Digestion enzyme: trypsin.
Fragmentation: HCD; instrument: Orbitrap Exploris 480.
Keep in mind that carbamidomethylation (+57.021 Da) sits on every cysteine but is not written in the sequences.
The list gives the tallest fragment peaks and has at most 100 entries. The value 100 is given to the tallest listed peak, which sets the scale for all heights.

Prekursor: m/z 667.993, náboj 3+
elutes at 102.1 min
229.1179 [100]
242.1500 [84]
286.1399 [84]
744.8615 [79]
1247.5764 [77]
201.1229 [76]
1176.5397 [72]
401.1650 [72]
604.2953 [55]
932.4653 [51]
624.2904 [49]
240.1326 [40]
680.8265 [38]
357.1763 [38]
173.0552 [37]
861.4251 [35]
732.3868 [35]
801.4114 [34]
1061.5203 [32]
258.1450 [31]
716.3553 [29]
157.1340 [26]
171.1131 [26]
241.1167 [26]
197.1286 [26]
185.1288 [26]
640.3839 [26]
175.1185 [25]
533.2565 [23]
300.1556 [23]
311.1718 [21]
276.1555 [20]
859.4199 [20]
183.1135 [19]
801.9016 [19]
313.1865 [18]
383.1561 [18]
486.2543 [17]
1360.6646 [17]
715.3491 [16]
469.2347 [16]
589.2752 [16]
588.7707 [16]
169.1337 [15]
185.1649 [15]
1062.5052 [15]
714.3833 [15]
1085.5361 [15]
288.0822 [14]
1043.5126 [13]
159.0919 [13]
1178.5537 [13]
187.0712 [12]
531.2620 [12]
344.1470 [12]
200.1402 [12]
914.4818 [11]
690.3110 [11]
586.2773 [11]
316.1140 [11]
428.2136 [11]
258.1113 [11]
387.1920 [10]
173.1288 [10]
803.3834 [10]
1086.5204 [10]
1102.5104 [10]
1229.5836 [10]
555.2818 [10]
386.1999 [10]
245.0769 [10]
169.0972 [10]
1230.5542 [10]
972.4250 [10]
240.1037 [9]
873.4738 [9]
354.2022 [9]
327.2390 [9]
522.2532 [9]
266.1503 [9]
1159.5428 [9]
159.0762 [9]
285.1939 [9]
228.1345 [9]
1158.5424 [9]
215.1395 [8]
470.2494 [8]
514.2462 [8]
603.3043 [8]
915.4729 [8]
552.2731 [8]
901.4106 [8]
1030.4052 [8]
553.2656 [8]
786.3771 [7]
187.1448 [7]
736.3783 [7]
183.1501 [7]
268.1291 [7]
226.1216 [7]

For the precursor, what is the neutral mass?
2000.957 Da, where the mass equals 3 times (m/z − 1.00728).

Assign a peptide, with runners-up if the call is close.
{"GDLDLGALADEAEKAEQEK": 0.99}

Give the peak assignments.
AL-CO internal = 157.1340; AD-CO internal = 159.0762; LG internal = 171.1131; b2 = 173.0552; AL internal = 185.1288; AD internal = 187.0712; KA internal = 200.1402; DL-CO internal = 201.1229; DL internal = 229.1179; LGA internal = 242.1500; DE internal = 245.0769; a3 = 258.1450; b3-H2O = 268.1291; y2 = 276.1555; b3 = 286.1399; LAD internal = 300.1556; GALA internal = 313.1865; ADE internal = 316.1140; DLD internal = 344.1470; DLGA internal = 357.1763; b4-H2O = 383.1561; y3-H2O = 386.1999; y3-NH3 = 387.1920; b4 = 401.1650; a5 = 486.2543; b5 = 514.2462; y9-H2O(2+) = 522.2532; y9(2+) = 531.2620; y4 = 533.2565; b6-H2O = 553.2656; y5-H2O = 586.2773; y10(2+) = 588.7707; y10(2+) 13C = 589.2752; y5 = 604.2953; y11(2+) = 624.2904; y12(2+) = 680.8265; y6-H2O = 714.3833; y6-NH3 = 715.3491; y13(2+) = 716.3553; y6 = 732.3868; y14(2+) = 744.8615; y15(2+) = 801.4114; y7 = 861.4251; y17(2+) = 915.4729; y8 = 932.4653; y9-H2O = 1043.5126; y9 = 1061.5203; y10-H2O = 1158.5424; y10-H2O 13C = 1159.5428; y10 = 1176.5397; y11-H2O = 1229.5836; y11-NH3 = 1230.5542; y11 = 1247.5764; y12 = 1360.6646